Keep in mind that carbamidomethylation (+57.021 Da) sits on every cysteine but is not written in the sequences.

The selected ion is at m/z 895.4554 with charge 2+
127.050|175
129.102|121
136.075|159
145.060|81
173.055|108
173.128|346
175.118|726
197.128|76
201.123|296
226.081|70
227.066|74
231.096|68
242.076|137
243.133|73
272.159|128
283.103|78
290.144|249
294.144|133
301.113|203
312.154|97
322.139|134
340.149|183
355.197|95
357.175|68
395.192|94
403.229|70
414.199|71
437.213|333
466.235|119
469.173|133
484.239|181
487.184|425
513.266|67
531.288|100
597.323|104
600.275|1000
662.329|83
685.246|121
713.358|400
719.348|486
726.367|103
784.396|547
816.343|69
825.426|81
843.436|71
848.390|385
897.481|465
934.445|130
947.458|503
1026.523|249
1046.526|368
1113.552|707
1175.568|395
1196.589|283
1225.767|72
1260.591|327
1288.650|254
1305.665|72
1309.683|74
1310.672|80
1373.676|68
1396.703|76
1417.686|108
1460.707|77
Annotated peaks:
175.118 y1 +R
290.144 y2 +D
403.229 y3 +I
531.288 y4 +Q
662.329 y5 +M
719.348 y6 +G
848.390 y7 +E
947.458 y8 +V
1046.526 y9 +V
1175.568 y10 +E
1288.650 y11 +L
1417.686 y12 +E
201.123 b2 +SL
272.159 b3 +A
843.436 b8
355.197 b4-18
484.239 b5-18
597.323 b6-18
726.367 b7-18
825.426 b8-18
173.128 a2
357.175 QID internal
What it could be: {"SLATELEVVEGMQIDR": "99%"}
Mods: none
Elemental formula: C75H128N20O28S
Mass error: +1.9 ppm
Cleavages seen: 14 of 15
Order not shown by the fragments: S1-L2

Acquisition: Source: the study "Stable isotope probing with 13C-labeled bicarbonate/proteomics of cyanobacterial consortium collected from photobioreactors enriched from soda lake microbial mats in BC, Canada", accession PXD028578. Sample details: organism: cyanobacterial consortium (Candidatus Phormidium alkaliphilum with heterotrophic bacteria); material: cell pellet; treatment: 13C-bicarbonate (2% 13C); setting: stirred photobioreactor, 16:8 h light:dark. Digestion of the proteins employed trypsin. How were the spectra acquired? On Q Exactive, using HCD.